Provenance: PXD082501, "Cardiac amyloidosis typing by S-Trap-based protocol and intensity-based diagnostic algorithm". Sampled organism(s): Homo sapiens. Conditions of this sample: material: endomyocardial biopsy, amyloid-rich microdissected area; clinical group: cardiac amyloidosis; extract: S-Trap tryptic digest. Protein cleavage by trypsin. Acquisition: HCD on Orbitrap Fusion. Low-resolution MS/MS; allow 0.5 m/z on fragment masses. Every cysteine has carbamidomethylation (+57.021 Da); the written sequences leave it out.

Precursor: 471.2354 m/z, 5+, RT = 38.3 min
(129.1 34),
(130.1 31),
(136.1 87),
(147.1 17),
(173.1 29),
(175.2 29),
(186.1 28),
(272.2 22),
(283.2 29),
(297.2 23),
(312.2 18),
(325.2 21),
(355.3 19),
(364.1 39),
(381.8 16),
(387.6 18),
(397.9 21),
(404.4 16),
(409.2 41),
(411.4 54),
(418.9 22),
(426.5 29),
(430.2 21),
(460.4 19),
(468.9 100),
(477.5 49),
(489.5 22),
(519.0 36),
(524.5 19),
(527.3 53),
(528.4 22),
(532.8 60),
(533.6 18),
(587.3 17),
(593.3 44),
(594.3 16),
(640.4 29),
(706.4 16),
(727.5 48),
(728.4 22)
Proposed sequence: IRDAHLDDQANYNVSLTNHR
Certainty: 99%
PTMs: none | Molecular formula: C98H154N34O34 | Calculated monoisotopic mass: 2351.1367 Da | Precursor error: +1.7 ppm | Backbone bonds with an ion: 10 of 19 | Source protein: Titin (TTN, Q8WZ42) | Measured neutral mass: 2351.141 Da | Residues the ladder does not order: I1-H5, A10-V14, T17-N18
Fragment matches: Y immonium at 136.1; y1 at 175.2; b5++ at 297.2; y2 at 312.2; b7++ at 411.4; b8++ at 468.9; y4 at 527.3; y4 isotope at 528.4; b9++ at 532.8; y15+++ at 587.3; b5 at 593.3; b5 isotope at 594.3; y5 at 640.4; b6 at 706.4; y6 at 727.5; y6 isotope at 728.4